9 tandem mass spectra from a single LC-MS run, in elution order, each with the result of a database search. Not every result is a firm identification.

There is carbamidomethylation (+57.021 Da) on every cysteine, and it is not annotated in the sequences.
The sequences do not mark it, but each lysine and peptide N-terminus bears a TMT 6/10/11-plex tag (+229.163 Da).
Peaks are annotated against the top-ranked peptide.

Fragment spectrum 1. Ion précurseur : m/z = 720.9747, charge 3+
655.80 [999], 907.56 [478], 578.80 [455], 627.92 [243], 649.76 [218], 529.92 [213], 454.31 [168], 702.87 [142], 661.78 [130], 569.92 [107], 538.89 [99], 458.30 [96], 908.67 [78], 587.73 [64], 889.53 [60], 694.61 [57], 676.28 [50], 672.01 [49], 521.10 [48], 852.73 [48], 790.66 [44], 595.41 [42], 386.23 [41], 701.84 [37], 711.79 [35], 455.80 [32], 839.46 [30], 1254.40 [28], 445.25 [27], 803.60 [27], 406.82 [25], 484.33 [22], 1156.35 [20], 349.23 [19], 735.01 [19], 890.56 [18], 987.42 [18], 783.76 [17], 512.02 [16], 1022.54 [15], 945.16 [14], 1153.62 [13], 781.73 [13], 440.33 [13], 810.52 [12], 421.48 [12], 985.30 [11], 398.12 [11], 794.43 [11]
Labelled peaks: y4 at 458.30 | y5 +H at 595.41 | y9 at 907.56 | y9^2 at 454.31 | y10 +D at 1022.54 | y11 +M at 1153.62 | y16^2 at 839.46 | b2 +SS(ph) at 484.33 | b9 at 1254.40 | b9^2 at 627.92 | b10^2 +P at 676.28 | b14^2 at 852.73 | y9-H2O at 889.53 | y9-H2O^2 at 445.25 | y16-H3PO4^2 at 790.66 | b2-H3PO4 at 386.23 | b7-H3PO4^2 at 455.80 | b9-H3PO4^2 at 578.80 | b14-H3PO4^2 at 803.60 | y9-H2O isotope at 890.56 | y9 isotope at 908.67
Proposed sequence: SS(ph)GRSGS(ph)MDPSGAHPSVR
How sure: 30%
Other possibilities: S(ph)SGRSGS(ph)MDPSGAHPSVR (25%); SS(ph)GRS(ph)GSMDPSGAHPSVR (20%); S(ph)SGRS(ph)GSMDPSGAHPSVR (15%)
Same sequence; the site is what is uncertain.

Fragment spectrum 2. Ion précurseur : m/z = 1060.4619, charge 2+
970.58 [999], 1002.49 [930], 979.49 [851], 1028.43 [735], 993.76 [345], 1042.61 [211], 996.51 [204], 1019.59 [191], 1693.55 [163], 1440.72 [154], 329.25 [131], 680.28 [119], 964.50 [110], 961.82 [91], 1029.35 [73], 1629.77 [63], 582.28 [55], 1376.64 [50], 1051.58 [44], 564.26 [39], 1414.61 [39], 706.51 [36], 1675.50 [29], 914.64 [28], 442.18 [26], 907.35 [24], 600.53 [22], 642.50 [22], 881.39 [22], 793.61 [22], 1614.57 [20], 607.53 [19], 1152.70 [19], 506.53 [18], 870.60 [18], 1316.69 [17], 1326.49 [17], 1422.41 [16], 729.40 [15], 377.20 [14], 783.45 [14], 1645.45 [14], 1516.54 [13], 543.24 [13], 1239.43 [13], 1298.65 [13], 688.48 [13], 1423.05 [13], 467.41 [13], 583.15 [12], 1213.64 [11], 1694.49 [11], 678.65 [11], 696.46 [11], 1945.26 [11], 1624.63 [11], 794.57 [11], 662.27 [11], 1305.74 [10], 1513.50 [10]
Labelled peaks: y3 +PGR at 329.25 | y6 +PSS(ph) at 680.28 | y8 +SN at 881.39 | y14 at 1414.61 | b1 +M(ox) at 377.20 | b4 +ETV at 706.51 | b5 +S at 793.61 | b6 +N at 907.35 | b12 at 1440.72 | y6-H3PO4 at 582.28 | y7-H3PO4 at 696.46 | y8-H3PO4 at 783.45 | y14-H3PO4 at 1316.69 | parent-H2O^2 at 1051.58 | b5 isotope at 794.57
Proposed sequence: M(ox)ETVSNASSSSNPSS(ph)PGR
How sure: 85%

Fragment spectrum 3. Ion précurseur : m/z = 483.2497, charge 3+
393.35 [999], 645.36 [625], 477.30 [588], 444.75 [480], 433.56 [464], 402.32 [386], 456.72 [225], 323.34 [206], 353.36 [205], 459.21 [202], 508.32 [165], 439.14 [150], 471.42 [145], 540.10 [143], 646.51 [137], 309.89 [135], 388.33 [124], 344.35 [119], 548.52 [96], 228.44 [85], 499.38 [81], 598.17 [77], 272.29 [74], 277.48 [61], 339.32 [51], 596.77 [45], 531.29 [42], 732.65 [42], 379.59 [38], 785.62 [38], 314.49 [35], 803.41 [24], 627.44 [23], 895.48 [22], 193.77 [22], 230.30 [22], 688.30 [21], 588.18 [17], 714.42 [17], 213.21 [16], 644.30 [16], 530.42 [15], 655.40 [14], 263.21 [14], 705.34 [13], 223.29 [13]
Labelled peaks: y2 +GK at 433.56 | y3 +D at 548.52 | y4 +P at 645.36 | y4^2 at 323.34 | y5 +S at 732.65 | y6 +Y at 895.48 | b1^2 +R at 193.77 | b2^2 +S(ph) at 277.48 | b4 +YS at 803.41 | b4^2 at 402.32 | b6^2 +PD at 508.32 | y4-H2O at 627.44 | y4-H2O^2 at 314.49 | b2-H3PO4^2 at 228.44 | b3-H3PO4^2 at 309.89 | b4-H2O at 785.62 | b4-H3PO4^2 at 353.36 | b4-H2O^2 at 393.35 | b6-H3PO4^2 at 459.21 | b6-H2O^2 at 499.38 | parent-H2O^3 at 477.30 | y4 isotope at 646.51
Proposed sequence: RS(ph)YSPDGK
How sure: 95%

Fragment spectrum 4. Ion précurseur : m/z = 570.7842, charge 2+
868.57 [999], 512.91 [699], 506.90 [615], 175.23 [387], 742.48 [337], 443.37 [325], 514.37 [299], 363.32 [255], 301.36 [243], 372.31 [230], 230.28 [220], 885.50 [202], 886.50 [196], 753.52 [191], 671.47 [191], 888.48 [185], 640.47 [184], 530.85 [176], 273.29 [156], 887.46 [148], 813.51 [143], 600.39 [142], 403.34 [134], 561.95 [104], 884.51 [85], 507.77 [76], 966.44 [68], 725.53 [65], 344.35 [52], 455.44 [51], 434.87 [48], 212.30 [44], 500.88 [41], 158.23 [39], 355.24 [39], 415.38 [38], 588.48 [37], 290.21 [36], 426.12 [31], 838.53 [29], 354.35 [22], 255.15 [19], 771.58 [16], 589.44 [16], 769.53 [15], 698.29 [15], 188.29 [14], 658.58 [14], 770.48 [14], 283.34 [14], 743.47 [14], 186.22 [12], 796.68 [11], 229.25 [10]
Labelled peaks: y1 +R at 175.23 | y2 +D at 290.21 | y3 +L at 403.34 | b1 +A at 301.36 | b2 +A at 372.31 | b3 +A at 443.37 | b4 +A at 514.37 | b8 at 966.44 | y1-NH3 at 158.23 | y6-H3PO4 at 600.39 | y7-H3PO4 at 671.47 | y8-H3PO4 at 742.48 | b2-H2O at 354.35 | b6-H3PO4 at 640.47 | b7-H3PO4 at 753.52 | b8-H3PO4 at 868.57 | a1 at 273.29 | a2 at 344.35 | a3 at 415.38 | parent-H2O^2 at 561.95 | y8-H3PO4 isotope at 743.47
Proposed sequence: AAAAGS(ph)LDR
How sure: 99%

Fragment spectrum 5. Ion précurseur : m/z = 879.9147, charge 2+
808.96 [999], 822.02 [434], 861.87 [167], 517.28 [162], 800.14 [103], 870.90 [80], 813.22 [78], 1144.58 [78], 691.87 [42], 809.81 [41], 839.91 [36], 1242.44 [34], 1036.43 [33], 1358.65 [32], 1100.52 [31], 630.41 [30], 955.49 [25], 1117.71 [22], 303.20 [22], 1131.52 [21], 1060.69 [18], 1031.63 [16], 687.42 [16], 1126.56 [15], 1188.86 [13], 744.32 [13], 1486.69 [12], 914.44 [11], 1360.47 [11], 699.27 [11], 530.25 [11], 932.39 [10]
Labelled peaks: y2 +QR at 303.20 | y6 at 699.27 | y12 at 1242.44 | b3 +ATD at 517.28 | b4 +L at 630.41 | b5 +G at 687.42 | b9 at 1060.69 | b10 +A at 1131.52 | y5-H3PO4 at 530.25 | y11-H3PO4 at 1031.63 | y12-H3PO4 at 1144.58 | b13-H3PO4 at 1358.65 | b14-H3PO4 at 1486.69 | parent-H2O^2 at 870.90
Proposed sequence: ATDLGGTSQAGTS(ph)QR
How sure: 80%
Other possibilities: ATDLGGTSQAGT(ph)SQR (20%)
Same sequence; the site is what is uncertain.

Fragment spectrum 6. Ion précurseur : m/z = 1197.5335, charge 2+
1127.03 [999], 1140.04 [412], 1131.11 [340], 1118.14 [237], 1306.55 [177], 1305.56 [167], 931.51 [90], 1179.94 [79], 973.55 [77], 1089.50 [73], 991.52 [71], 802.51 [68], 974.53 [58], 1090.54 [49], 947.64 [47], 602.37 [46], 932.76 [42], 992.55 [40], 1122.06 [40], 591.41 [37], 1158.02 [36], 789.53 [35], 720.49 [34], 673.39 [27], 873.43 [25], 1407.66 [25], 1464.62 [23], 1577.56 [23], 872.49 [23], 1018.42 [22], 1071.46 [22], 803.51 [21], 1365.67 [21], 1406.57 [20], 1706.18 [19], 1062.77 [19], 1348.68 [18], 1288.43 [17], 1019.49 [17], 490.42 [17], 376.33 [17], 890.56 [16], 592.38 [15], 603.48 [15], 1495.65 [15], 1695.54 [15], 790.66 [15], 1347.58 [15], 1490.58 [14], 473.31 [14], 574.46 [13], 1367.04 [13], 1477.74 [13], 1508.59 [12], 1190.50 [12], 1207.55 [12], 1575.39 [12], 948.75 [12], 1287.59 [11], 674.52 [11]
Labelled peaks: y1 +K at 376.33 | y3 +TN at 591.41 | y4 +E at 720.49 | b4 at 602.37 | b5 +A at 673.39 | b6 +E at 802.51 | b7 +E at 931.51 | b12 at 1406.57 | y5-H3PO4 at 789.53 | y6-H3PO4 at 890.56 | y7-H3PO4 at 991.52 | y9-H3PO4 at 1207.55 | y11-H3PO4 at 1365.67 | b11 or y9 at 1305.56 | y3 isotope at 592.38 | b4 isotope at 603.48 | b5 isotope at 674.52 | y5-H3PO4 isotope at 790.66 | b6 isotope at 803.51 | y7-H3PO4 isotope at 992.55
Proposed sequence: EGGEAEESATDTTS(ph)ETNK
How sure: 85%
Other possibilities: EGGEAEESATDTT(ph)SETNK (10%)
Same sequence; the site is what is uncertain.

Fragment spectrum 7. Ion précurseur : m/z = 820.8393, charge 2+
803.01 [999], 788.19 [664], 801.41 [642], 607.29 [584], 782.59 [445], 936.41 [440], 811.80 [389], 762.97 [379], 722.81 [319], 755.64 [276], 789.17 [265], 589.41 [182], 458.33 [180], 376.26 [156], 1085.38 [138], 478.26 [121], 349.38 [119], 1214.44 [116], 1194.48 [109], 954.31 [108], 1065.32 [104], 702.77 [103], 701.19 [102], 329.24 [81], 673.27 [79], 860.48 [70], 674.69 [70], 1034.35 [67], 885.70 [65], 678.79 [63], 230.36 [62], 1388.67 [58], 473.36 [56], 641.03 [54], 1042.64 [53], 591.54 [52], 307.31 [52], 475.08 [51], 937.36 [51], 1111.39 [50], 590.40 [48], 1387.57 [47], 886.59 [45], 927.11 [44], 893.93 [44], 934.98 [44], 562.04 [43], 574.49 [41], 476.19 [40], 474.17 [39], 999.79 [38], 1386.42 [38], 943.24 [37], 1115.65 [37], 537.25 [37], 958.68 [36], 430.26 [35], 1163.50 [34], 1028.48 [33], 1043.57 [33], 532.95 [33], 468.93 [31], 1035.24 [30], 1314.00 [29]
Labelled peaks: y3 +SSR at 349.38 | y4 +E at 478.26 | y5 +E at 607.29 | b1 +V at 329.24 | b2 +E at 458.33 | b3 +M at 589.41 | b7 at 1163.50 | y8-H3PO4 at 954.31 | y9-H3PO4 at 1085.38 | y10-H3PO4 at 1214.44 | b6-H3PO4 at 936.41 | b8-H3PO4 at 1194.48 | a2 at 430.26 | parent-H2O^2 at 811.80 | b3 isotope at 590.40 | b6-H3PO4 isotope at 937.36
Proposed sequence: VEMYS(ph)DEESSR
How sure: 99%

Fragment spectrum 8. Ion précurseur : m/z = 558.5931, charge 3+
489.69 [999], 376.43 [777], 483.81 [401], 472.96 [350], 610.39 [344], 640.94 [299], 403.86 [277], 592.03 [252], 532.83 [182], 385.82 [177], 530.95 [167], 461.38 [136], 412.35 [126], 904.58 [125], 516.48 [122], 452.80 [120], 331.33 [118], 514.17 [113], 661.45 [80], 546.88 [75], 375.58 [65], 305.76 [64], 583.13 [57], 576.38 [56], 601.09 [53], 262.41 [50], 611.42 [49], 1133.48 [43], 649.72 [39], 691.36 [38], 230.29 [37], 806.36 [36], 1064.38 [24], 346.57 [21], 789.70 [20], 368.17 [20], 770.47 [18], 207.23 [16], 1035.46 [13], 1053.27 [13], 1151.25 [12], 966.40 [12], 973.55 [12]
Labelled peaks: y1 +K at 376.43 | y2^2 +F at 262.41 | y3 +S at 610.39 | y3^2 at 305.76 | y4 +C at 770.47 | y4^2 at 385.82 | b1 +T at 331.33 | b3 +YS(ph) at 661.45 | b5 +QD at 904.58 | b5^2 at 452.80 | b6^2 +C at 532.83 | b7^2 +S at 576.38 | b4-H3PO4 at 691.36 | b4-H3PO4^2 at 346.57 | b5-H3PO4^2 at 403.86 | b6-H3PO4^2 at 483.81 | b7-H2O at 1133.48 | b8-H3PO4^2 at 601.09 | b8-H2O^2 at 640.94 | y3 isotope at 611.42
Proposed sequence: TYS(ph)QDCSFK
How sure: 85%
Other possibilities: T(ph)YSQDCSFK (10%)
Same sequence; the site is what is uncertain.

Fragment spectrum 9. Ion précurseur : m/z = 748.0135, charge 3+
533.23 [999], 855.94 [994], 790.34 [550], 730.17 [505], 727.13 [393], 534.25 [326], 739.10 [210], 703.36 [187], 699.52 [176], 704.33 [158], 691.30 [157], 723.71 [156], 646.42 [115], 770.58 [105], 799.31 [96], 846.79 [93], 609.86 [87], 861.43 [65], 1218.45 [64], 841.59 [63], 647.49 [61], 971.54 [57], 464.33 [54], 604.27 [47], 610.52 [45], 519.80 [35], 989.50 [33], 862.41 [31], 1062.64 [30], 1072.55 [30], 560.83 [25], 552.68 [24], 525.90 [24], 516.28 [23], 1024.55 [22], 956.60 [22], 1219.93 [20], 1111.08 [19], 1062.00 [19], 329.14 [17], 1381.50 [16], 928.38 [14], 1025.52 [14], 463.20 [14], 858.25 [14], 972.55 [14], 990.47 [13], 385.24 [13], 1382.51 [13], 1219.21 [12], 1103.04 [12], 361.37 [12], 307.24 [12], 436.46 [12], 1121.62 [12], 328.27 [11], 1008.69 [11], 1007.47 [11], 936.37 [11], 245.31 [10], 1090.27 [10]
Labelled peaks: y5 at 533.23 | y6 +I at 646.42 | y7 +G at 703.36 | y8 +S at 790.34 | y9 +A at 861.43 | y10 +Y at 1024.55 | b7 at 989.50 | b10 +TGA at 1218.45 | b10^2 at 609.86 | b12^2 +YA at 727.13 | b13^2 +S at 770.58 | b14^2 +G at 799.31 | y5-NH3 at 516.28 | b4-H2O at 604.27 | b8-H2O at 1072.55 | b10-H3PO4^2 at 560.83 | b11^2 or b5-H2O at 691.30 | b15-H2O^2 or b15-NH3^2 at 846.79 | y5 isotope at 534.25 | y6 isotope at 647.49 | y9 isotope at 862.41 | b7 isotope at 990.47 | y10 isotope at 1025.52
Proposed sequence: SSSMSS(ph)LTGAYASGIPSSSR
How sure: 40%
Other possibilities: SSSMS(ph)SLTGAYASGIPSSSR (20%); SSS(ph)MSSLTGAYASGIPSSSR (10%); SS(ph)SMSSLTGAYASGIPSSSR (10%)
Same sequence; the site is what is uncertain.

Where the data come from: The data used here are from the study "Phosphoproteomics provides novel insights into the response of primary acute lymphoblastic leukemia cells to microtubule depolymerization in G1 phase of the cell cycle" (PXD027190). Derived from Homo sapiens. The sample: strain: ALL-5 primary acute lymphoblastic leukemia cells; material: cells (G1 phase, elutriated); health: acute lymphoblastic leukemia; medium: Iscove's Modified Dulbecco's Medium with supplements; extract: phosphopeptide enriched (TiO2 and Fe-NTA). Cleavage enzyme: trypsin. The instrument in this experiment was Orbitrap Fusion Lumos. Fragment m/z values are accurate only to about 0.5.